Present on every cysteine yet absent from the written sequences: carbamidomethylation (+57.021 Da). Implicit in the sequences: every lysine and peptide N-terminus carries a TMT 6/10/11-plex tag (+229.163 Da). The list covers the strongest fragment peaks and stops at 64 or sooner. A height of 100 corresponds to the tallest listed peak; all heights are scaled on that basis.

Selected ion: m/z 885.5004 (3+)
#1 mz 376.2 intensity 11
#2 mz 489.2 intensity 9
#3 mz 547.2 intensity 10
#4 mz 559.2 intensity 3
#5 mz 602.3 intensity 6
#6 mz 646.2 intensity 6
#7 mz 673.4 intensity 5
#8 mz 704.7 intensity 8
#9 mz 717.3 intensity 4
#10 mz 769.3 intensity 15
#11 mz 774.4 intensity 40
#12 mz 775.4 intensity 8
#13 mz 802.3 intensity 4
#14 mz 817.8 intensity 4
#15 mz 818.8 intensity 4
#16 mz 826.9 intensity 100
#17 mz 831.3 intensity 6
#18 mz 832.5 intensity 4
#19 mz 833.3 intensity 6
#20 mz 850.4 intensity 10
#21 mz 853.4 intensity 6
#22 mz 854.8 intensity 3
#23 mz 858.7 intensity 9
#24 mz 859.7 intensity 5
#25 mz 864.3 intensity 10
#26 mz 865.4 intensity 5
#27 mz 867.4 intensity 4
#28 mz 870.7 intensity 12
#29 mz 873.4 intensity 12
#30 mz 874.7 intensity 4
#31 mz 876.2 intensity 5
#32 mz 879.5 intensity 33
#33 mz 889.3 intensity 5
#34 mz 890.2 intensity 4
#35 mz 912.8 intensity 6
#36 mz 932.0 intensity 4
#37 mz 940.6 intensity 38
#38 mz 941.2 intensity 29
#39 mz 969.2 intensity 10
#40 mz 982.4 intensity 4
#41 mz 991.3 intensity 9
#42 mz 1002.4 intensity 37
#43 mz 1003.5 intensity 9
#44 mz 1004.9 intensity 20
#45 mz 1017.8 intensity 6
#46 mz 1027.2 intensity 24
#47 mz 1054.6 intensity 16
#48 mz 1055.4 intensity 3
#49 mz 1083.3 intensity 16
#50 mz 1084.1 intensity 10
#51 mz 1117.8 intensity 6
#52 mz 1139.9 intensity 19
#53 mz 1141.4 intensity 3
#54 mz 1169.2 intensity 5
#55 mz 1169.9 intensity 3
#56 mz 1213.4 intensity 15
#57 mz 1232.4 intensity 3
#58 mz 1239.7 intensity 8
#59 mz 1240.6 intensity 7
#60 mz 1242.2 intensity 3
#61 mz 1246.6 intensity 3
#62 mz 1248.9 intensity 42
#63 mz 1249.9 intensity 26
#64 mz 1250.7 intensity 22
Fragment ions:
y1: 376.2
y2: 489.2
y3: 602.3
y4: 673.4
y5: 774.4
y6: 889.3
y7: 1002.4
y8 2+: 559.2
y9: 1246.6
y14 2+: 1004.9
y15 2+: 1054.6
b3: 547.2
b4: 646.2
b5: 717.3
b6: 831.3
b9 2+: 704.7
b10 2+: 769.3
b11 2+: 826.9
b13 2+: 940.6
b14 2+: 991.3
b15 2+: 1027.2
b16 2+: 1083.3
b17 2+: 1139.9
b11-H2O 2+: 817.8
b14-H2O 2+: 982.4
prec-H2O 3+: 879.5
y5 M+1: 775.4
y6 M+1: 890.2
y7 M+1: 1003.5
Assignment: STEVANGYKEDIDTALLK (prob. 99%)
Elemental formula: C109[13C]12H199N24[15N]3O38
Error: +0.4 ppm
Share of listed intensity explained: 60%
Backbone bonds with an ion: 13 of 17
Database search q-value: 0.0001
Protein match: Transforming growth factor-beta receptor-associated protein 1 (Tgfbrap1, Q3UR70)
Precursor neutral mass: 2653.479 Da

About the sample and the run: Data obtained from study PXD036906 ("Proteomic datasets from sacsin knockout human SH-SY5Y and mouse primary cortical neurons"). Sample source (organism): Mus musculus. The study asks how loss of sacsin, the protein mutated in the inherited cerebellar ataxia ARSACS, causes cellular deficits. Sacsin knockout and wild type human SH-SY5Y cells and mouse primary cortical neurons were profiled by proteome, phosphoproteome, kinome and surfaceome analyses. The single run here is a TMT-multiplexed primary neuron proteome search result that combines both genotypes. Proteins were cut into peptides with trypsin. MS2 fragmentation method: CID. Fragment masses are of low resolution, good to about 0.5 m/z.